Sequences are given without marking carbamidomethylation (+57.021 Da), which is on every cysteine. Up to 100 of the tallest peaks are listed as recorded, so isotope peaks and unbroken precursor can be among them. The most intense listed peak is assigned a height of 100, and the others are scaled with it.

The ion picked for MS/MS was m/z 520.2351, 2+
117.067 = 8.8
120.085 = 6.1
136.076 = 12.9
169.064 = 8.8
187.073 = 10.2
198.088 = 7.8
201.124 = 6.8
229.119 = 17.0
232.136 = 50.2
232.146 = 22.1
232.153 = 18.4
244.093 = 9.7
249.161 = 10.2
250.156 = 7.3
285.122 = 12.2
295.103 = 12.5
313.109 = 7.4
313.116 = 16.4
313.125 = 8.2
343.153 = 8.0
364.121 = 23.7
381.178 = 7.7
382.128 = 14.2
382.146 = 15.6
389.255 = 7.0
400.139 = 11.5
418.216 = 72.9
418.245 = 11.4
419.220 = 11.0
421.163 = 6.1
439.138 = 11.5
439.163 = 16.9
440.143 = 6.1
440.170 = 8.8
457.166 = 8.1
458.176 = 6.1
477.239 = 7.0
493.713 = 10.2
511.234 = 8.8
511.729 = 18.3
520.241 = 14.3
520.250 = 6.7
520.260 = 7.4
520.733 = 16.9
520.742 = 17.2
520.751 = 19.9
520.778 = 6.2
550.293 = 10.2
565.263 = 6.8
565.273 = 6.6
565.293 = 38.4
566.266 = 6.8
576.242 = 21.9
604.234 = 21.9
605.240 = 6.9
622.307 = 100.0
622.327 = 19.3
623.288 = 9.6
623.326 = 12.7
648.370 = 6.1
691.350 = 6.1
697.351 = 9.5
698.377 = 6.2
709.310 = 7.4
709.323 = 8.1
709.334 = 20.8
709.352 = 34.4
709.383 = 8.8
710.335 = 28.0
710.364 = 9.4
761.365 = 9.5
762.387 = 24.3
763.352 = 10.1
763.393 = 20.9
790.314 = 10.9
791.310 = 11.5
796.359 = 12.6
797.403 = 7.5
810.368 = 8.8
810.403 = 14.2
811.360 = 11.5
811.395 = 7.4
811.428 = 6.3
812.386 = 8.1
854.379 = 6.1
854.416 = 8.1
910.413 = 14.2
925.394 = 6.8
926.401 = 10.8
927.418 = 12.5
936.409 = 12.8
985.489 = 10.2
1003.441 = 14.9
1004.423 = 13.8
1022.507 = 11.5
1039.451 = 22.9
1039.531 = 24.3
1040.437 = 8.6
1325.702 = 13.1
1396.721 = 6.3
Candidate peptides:
  EGGSSGFWGR - 99%
Molecular formula: C45H62N14O15
Calculated monoisotopic mass: 1038.4519 Da
Mass error: +3.6 ppm
Share of listed intensity explained: 34%
Backbone bonds with an ion: 8 of 9
Source protein: Dyp-type peroxidase family protein (T265_07809, A0A075AAE2)
Taxon: Opisthorchis viverrini
Observed mass: 1038.456 Da
Order taken from the database: G9-R10
Fragment matches:
232.14 → y2+
418.22 → y3+
565.29 → y4+
622.31 → y5+
709.33 → y6+
796.36 → y7+
910.41 → y9+
187.07 → b2+
244.09 → b3+
169.06 → b2-H2O+
313.12 → b4-H2O+
400.14 → b5-H2O+
457.17 → b6-H2O+
604.23 → b7-H2O+
790.31 → b8-H2O+
511.23 → p-H2O++
511.73 → p-NH3++
1039.45 → p+
419.22 → y3+ M+1
605.24 → b7-H2O+ M+1

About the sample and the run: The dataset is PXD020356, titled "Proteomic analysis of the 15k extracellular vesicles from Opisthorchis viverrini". The sample was prepared from Opisthorchis viverrini. Conditions of this sample: material: extracellular vesicles pelleting at 15,000 g (microvesicles); extract: EV cargo (luminal) proteins. The protein sample was treated with trypsin for digestion. MS instrument: TripleTOF 6600.